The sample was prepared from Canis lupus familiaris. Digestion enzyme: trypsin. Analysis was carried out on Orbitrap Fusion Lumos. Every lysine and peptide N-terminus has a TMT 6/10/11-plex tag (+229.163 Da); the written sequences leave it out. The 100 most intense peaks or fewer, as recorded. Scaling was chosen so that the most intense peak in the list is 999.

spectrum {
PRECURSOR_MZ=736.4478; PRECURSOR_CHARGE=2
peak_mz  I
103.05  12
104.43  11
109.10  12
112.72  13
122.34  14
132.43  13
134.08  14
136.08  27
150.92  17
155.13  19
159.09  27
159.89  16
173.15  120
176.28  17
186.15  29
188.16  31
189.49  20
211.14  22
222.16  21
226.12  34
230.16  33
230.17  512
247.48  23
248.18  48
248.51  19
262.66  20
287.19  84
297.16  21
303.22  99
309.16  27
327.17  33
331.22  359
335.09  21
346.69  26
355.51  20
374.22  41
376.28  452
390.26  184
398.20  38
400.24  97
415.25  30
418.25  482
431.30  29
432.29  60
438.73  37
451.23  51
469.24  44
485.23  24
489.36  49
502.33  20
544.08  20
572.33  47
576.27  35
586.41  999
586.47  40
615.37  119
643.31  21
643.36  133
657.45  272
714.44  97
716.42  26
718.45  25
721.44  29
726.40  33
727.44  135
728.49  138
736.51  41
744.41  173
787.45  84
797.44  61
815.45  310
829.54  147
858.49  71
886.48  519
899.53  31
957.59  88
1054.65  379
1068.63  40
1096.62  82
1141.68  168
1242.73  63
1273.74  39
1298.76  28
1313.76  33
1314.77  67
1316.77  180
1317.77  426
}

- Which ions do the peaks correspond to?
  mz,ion
376.28,y1 +K
489.36,y2 +I
586.41,y3 +P
657.45,y4 +A
728.49,y5 +A
829.54,y6 +T
957.59,y8 +GA
1054.65,y9 +P
1141.68,y10 +S
331.22,b1 +T
418.25,b2 +S
572.33,b4 +PG
643.36,b5 +A
744.41,b6 +T
815.45,b7 +A
886.48,b8 +A
1096.62,b10 +PI
400.24,b2-H2O
726.40,b6-H2O
797.44,b7-H2O
303.22,a1
390.26,a2
615.37,a5
716.42,a6
787.45,a7
858.49,a8
1068.63,a10
727.44,prec-H2O++
211.14,int(PI)
226.12,int(PGA)
327.17,int(PGAT)
398.20,int(PGATA)
469.24,int(PGATAA)
230.17,tag ion

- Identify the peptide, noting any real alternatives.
  TSPGATAAPIK - firm, 99%

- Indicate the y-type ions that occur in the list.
  y1, y2, y3, y4, y5, y6, y8, y9 and y10.

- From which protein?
  Macrophage-capping protein (CAPG, A0A8P0TSP9), residues 211 to 221 (not unique: other genes encoding it, 3).